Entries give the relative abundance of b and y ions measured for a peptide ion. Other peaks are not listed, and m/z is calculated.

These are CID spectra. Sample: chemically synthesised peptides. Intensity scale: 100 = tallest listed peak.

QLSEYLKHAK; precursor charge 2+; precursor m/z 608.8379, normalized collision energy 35
218.150 14 y2
242.150 14 b2
298.698 2 y5(2+)
329.182 5 b3
355.209 72 y3
380.229 25 y6(2+)
431.737 6 b7(2+)
444.751 17 y7(2+)
458.225 14 b4
483.304 29 y4
488.267 34 y8(2+)
500.267 11 b8(2+)
535.785 88 b9(2+)
544.809 55 y9(2+)
596.388 38 y5
621.288 5 b5
734.372 18 b6
759.451 37 y6
862.467 26 b7
888.494 23 y7
975.526 100 y8
999.526 6 b8
1070.563 37 b9
1088.610 20 y9

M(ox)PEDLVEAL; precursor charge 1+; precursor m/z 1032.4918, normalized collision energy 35
374.138 1 b3
489.165 6 b4
602.249 25 b5
659.361 3 y6
701.317 52 b6
788.404 5 y7
830.360 53 b7
901.397 100 b8

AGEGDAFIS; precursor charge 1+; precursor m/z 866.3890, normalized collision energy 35
366.202 1 y3
430.157 6 b5
501.194 5 b6
609.288 1 y6
648.262 33 b7
738.330 2 y7
761.346 100 b8
795.352 1 y8

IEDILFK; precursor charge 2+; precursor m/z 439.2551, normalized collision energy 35
147.113 2 y1
243.134 35 b2
294.181 7 y2
358.161 7 b3
407.265 8 y3
471.245 3 b4
520.349 6 y4
584.329 3 b5
635.376 100 y5
731.397 2 b6
764.419 36 y6

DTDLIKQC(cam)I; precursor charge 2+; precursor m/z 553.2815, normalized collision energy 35
217.082 10 b2
274.647 5 y4(2+)
292.133 19 y2
332.109 37 b3
407.719 3 b7(2+)
420.191 26 y3
445.193 83 b4
487.734 58 b8(2+)
495.768 5 y8(2+)
548.286 8 y4
558.277 27 b5
661.370 100 y5
686.372 5 b6
774.454 17 y6
814.430 26 b7
889.481 27 y7
974.461 28 b8

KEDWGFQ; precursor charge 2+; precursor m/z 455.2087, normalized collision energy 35
147.076 28 y1
258.145 3 b2
294.145 12 y2
351.166 19 y3
373.172 16 b3
382.174 6 b6(2+)
537.246 14 y4
559.251 30 b4
616.273 21 b5
652.273 7 y5
763.341 100 b6
781.315 1 y6

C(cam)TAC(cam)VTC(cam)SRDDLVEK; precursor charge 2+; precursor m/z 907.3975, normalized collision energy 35
262.086 3 b2
276.155 11 y2
333.123 13 b3
375.224 13 y3
488.308 57 y4
493.153 8 b4
548.720 2 b9(2+)
561.266 3 y9(2+)
592.222 7 b5
603.335 48 y5
606.234 3 b10(2+)
611.790 3 y10(2+)
661.324 7 y11(2+)
663.747 30 b11(2+)
718.362 10 y6
720.289 18 b12(2+)
741.340 20 y12(2+)
769.823 10 b13(2+)
776.858 44 y13(2+)
827.382 10 y14(2+)
834.345 21 b14(2+)
853.300 20 b7
874.463 20 y7
961.495 20 y8
1096.433 10 b9
1121.526 31 y9
1211.460 71 b10
1222.573 69 y10
1321.642 16 y11
1326.487 100 b11
1439.571 39 b12
1481.672 15 y12
1538.640 90 b13
1552.709 8 y13
1667.682 30 b14

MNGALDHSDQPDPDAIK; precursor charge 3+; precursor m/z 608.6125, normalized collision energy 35
246.091 9 b2
260.197 3 y2
272.160 2 y5(2+)
303.112 4 b3
329.674 8 y6(2+)
331.234 8 y3
370.163 2 b7(2+)
374.149 4 b4
378.200 31 y7(2+)
413.679 2 b8(2+)
442.230 8 y8(2+)
446.261 2 y4
471.193 9 b9(2+)
487.233 5 b5
499.743 3 y9(2+)
535.222 23 b10(2+)
543.314 41 y5
602.260 14 b6
641.262 13 b12(2+)
658.341 7 y6
669.302 19 y12(2+)
689.788 3 b13(2+)
725.844 40 y13(2+)
739.319 4 b7
747.302 5 b14(2+)
755.393 64 y7
761.363 14 y14(2+)
782.820 3 b15(2+)
789.873 100 y15(2+)
826.351 5 b8
839.362 6 b16(2+)
846.895 61 y16(2+)
883.452 5 y8
941.378 4 b9
998.479 2 y9
1069.437 13 b10

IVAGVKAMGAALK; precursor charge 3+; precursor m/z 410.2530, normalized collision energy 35
213.160 11 b2
473.281 6 y10(2+)
508.800 100 y11(2+)
558.334 6 y12(2+)

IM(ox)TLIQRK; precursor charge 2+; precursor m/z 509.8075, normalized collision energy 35
261.127 13 b2
303.214 12 y2
362.174 13 b3
379.748 23 y6(2+)
431.272 27 y3
436.755 12 b7(2+)
453.266 29 y7(2+)
475.258 12 b4
544.357 31 y4
588.343 4 b5
657.441 25 y5
716.401 4 b6
758.488 100 y6
872.502 15 b7

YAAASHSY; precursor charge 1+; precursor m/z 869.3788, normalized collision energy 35
377.182 1 b4
406.172 24 y3
464.214 2 b5
493.204 21 y4
564.241 14 y5
601.273 66 b6
635.278 27 y6
688.305 100 b7
706.315 12 y7